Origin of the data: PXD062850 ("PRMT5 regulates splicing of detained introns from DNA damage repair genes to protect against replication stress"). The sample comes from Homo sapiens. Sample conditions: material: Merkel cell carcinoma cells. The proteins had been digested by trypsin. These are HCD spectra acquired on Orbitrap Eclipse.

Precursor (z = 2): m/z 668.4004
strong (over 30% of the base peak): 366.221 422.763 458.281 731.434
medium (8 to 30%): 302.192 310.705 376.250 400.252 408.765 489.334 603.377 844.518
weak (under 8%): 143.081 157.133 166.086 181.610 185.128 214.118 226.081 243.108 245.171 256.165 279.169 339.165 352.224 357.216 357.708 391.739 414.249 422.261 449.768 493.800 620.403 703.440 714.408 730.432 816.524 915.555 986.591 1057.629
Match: (tmtpro)-AINQIAAALF
Assignment confidence: firm
Modified residues: a TMTpro tag on the N-terminus | Formula: C56[13C]7H103N13[15N]2O16 | Monoisotopic mass: 1334.7883 Da | Error: -1.5 ppm | Protein: Nck-associated protein 1 (NCKAP1, Q9Y2A7) | Location: 1035-1044 | Organism: Homo sapiens | Measured neutral mass: 1334.786 Da | Peptide ends: one end was not made by the enzyme | Residues the ladder does not order: none
Ion assignments: [(731.434, "b4"), (489.334, "b2"), (376.250, "b1"), (603.377, "b3"), (844.518, "b5"), (915.555, "b6"), (986.591, "b7"), (279.169, "y2"), (703.440, "a4"), (1057.629, "b8"), (214.118, "internal AAA"), (256.165, "internal IAA"), (166.086, "y1"), (714.408, "b4-NH3"), (816.524, "a5")]